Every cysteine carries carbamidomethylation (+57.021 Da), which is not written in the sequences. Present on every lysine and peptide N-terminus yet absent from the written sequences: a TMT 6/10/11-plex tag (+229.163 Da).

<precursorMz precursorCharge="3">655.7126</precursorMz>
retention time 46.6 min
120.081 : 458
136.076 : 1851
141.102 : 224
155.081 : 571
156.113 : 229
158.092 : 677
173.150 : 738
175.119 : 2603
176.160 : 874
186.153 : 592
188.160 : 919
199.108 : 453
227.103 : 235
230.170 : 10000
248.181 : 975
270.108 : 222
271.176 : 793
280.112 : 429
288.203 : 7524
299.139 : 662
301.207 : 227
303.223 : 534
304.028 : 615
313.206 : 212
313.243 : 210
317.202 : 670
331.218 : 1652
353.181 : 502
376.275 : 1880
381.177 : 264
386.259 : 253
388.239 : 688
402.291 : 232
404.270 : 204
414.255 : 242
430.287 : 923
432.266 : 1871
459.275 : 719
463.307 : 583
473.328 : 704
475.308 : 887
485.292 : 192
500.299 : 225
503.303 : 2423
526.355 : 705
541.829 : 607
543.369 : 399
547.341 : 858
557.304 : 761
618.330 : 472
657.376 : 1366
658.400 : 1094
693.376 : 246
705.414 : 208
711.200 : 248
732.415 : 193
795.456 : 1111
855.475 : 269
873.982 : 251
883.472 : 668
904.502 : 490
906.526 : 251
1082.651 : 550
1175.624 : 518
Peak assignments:
  175.119 y1
  288.203 y2
  557.304 y5
  1082.651 y8
  541.829 y8(2+)
  331.218 b1
  432.266 b2
  503.303 b3
  657.376 b5
  883.472 b7
  158.092 y1-17
  271.176 y2-17
  414.255 b2-18
  485.292 b3-18
  303.223 a1
  404.270 a2
  475.308 a3
  855.475 a7
  270.108 int(PGD)
  381.177 int(PGPE)
  526.355 int(PAK)
  795.456 int(PAKPGD)
  230.170 cleaved tag
Candidates: {"TTAPGPEPAKPGDLR": 0.99}
Modifications: only the fixed ones
Calculated mass: 1964.1097 Da
Backbone bonds with an ion: 8 of 14
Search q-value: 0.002
Neutral mass: 1964.116 Da
Residues the ladder does not order: P4-G5, P6-E7, P8-K10, P11-D13

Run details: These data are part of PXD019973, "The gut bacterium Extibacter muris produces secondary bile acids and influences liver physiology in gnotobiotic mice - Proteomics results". Sample from Mus musculus. Protein cleavage by trypsin. The mass spectrometer was Q Exactive HF.